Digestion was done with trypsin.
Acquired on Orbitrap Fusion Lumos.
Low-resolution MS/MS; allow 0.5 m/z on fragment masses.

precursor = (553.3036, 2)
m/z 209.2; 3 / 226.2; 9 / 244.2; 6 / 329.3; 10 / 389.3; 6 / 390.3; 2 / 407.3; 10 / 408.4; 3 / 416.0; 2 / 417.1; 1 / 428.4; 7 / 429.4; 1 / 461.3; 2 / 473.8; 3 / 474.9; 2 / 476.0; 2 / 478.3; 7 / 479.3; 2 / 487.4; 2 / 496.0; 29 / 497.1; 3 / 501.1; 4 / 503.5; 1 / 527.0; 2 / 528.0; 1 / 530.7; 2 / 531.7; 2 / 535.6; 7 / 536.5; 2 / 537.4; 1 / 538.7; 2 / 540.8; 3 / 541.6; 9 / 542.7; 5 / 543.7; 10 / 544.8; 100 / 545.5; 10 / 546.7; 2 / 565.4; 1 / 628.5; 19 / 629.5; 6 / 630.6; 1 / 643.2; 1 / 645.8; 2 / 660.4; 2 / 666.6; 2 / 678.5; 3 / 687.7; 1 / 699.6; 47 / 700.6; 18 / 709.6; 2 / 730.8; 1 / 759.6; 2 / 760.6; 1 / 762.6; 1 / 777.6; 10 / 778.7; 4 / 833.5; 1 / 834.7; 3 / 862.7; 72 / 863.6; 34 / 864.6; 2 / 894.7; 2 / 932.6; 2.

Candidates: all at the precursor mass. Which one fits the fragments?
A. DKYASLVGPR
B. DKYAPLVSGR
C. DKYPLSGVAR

Candidate A, DKYASLVGPR. b and y ions matched: 15 for A, 8 for B and 5 for C.

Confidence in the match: secure, 99%
Assigned peaks:
b2-H2O: 226.2
b2: 244.2
y3: 329.3
b3-H2O: 389.3
b3: 407.3
b3 isotope: 408.4
y4: 428.4
y4 isotope: 429.4
b4: 478.3
b4 isotope: 479.3
y9++: 496.0
y5: 541.6
y6: 628.5
y6 isotope: 629.5
b6: 678.5
y7: 699.6
y7 isotope: 700.6
b7-H2O: 759.6
b7: 777.6
b7 isotope: 778.7
b8: 834.7
y8: 862.7
y8 isotope: 863.6